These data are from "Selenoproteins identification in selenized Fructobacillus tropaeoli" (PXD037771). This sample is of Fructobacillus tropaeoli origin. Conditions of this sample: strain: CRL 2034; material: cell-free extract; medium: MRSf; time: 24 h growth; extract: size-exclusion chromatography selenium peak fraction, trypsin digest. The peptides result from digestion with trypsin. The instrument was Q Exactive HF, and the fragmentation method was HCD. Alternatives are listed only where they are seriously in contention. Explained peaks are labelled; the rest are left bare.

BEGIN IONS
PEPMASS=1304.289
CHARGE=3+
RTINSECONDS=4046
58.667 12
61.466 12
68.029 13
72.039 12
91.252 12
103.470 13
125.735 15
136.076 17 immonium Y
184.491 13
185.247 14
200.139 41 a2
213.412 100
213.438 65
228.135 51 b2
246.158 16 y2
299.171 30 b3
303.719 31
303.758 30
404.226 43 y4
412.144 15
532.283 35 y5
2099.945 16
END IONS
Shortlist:
1. NIAEPTMAYQGTQATSAVELYEM(+15.99)AYASTGLTVQSAAR (confidence 0.40)
2. NIAEPTM(+15.99)AYQGTQATSAVELYEMAYASTGLTVQSAAR (confidence 0.15)
These differ only in where the modification sits.